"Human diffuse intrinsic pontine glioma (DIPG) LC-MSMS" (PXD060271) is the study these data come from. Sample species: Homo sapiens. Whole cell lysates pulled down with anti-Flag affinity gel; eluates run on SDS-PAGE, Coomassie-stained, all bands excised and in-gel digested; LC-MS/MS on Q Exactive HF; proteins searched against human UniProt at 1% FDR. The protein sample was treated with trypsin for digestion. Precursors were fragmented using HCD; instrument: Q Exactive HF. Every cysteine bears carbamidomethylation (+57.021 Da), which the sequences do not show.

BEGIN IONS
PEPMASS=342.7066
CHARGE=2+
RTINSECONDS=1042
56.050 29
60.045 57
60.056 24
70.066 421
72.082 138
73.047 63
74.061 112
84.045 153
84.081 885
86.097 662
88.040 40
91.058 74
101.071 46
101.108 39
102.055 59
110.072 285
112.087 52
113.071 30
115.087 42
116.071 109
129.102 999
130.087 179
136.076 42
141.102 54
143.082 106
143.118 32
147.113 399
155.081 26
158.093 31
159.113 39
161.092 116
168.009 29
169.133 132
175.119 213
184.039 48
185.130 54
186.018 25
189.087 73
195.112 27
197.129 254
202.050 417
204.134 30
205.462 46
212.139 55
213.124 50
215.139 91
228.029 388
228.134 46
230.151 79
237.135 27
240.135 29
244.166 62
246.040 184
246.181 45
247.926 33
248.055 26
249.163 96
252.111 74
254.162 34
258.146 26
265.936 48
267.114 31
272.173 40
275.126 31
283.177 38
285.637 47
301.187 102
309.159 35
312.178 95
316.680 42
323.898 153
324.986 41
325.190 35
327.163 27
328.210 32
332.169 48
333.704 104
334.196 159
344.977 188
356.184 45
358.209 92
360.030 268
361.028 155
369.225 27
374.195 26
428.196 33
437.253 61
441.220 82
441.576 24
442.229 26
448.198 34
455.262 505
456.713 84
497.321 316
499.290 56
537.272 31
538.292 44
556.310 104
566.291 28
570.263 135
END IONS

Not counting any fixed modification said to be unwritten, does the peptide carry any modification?
No, none.

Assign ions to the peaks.
- 147.113: y1
- 204.134: y2
- 301.187: y3
- 358.209: y4
- 455.262: y5
- 228.134: y5 2+
- 556.310: y6
- 230.151: b2
- 129.102: y1-H2O
- 130.087: y1-NH3
- 283.177: y3-H2O
- 212.139: b2-H2O
- 213.124: b2-NH3
- 101.108: a1
- 333.704: p-H2O 2+
- 334.196: p-NH3 2+
- 309.159: PGPG internal
- 70.066: P immonium
- 74.061: T immonium
- 84.081: K-NH3 immonium

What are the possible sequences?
{"KTPGPGK": "99%"}